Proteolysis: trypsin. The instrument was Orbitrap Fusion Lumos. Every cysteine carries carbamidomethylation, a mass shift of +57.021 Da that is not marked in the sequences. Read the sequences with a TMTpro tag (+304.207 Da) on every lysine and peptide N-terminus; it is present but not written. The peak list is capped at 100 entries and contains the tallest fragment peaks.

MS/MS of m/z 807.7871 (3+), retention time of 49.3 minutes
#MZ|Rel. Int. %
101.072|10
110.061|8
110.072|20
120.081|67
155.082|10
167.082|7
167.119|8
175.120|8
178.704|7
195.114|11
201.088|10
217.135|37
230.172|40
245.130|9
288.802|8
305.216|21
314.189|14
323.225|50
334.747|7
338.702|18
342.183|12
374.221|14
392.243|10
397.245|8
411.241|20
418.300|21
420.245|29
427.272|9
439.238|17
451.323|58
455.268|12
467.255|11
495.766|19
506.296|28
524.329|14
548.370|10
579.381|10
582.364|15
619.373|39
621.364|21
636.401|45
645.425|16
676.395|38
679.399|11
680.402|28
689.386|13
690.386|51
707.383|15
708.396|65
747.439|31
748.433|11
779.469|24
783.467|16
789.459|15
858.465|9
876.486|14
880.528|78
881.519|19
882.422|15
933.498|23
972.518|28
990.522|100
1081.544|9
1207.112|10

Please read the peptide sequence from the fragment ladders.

Precursor at m/z 807.7871 and 3+, hence neutral mass 2420.339 Da.

y series, C-terminal end first, starting from the mass of water plus a proton (19.018):
y1 451.323: +432.305 = K(+304.21)
y2 579.381: +128.058 = Q
y3 636.401: +57.020 = G
y4 783.467: +147.066 = F
y5 880.528: +97.061 = P
Subtracting the last y ion from MH+: 1540.82 = a gap (residues unknown)

The b series is read from the N-terminus and starts from a proton (1.007):
b1 392.243: +391.236 = S with the terminal +304.21
b2 506.296: +114.053 = N
b3 619.373: +113.077 = L/I
b4 676.395: +57.022 = G
b5 747.439: +71.044 = A
b6 876.486: +129.047 = E
b7 933.498: +57.012 = G
b8 990.522: +57.024 = G

Joining the ladders at b 990.522 and y 880.528: 551.30 = a gap (residues unknown)

Combined: SNLGAEGG<gap 551.30>PFGQK. These steps give only the mass of each gap. Mass does not tell L from I, so L stands for either.

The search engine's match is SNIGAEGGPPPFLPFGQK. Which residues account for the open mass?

PPPFL accounts for the 551.30 gap (calc. 551.311).
Its calculated mass is 2420.335 Da, and the precursor gives 2420.339.

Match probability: 0.99
Marked peaks: {"451.323": "y1", "579.381": "y2", "636.401": "y3", "783.467": "y4", "880.528": "y5", "392.243": "b1", "506.296": "b2", "619.373": "b3", "676.395": "b4", "747.439": "b5", "876.486": "b6", "933.498": "b7", "990.522": "b8", "858.465": "b6-H2O", "972.518": "b8-H2O", "155.082": "GP internal", "167.119": "PP-CO internal", "195.114": "PP internal", "201.088": "AE internal", "217.135": "PF-CO internal", "245.130": "PF internal", "342.183": "PPF internal", "439.238": "PPPF internal", "455.268": "PPFL internal", "101.072": "Imm-Q", "120.081": "Imm-F", "305.216": "cleaved tag"}